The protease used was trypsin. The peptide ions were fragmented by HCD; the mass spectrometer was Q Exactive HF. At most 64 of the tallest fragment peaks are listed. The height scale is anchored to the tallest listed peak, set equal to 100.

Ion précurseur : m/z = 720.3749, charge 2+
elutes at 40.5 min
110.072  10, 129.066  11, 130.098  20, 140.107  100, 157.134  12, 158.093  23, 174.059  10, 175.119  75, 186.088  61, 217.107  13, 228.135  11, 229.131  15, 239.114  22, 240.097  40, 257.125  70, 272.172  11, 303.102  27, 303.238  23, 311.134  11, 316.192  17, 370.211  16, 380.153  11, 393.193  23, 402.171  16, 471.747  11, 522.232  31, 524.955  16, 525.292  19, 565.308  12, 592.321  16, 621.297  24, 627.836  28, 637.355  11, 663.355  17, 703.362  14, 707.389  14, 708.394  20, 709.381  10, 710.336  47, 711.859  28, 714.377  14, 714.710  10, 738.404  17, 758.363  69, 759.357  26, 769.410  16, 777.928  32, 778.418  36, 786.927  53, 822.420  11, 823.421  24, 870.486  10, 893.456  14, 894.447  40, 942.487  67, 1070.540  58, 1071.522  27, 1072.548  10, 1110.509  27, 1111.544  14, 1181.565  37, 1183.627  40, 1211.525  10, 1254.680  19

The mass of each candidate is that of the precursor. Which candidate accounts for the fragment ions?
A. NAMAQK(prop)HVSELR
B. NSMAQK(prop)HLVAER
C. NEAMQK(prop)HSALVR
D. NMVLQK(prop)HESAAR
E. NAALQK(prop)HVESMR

Option E. Per candidate, the matched b and y ions number 5 for A, 2 for B, 3 for C, 2 for D and 16 for E.

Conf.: high
Marked peaks: 175.119: y1 +R, 393.193: y3 +SM, 522.232: y4 +E, 621.297: y5 +V, 758.363: y6 +H, 942.487: y7 +K(prop), 471.747: y7^2, 1070.540: y8 +Q, 1183.627: y9 +L, 592.321: y9^2, 1254.680: y10 +A, 627.836: y10^2, 663.355: y11^2 +A, 186.088: b2 +NA, 257.125: b3 +A, 370.211: b4 +L, 239.114: b3-H2O, 240.097: b3-NH3, 158.093: a2, 229.131: a3, 711.859: p-NH3^2, 110.072: imm H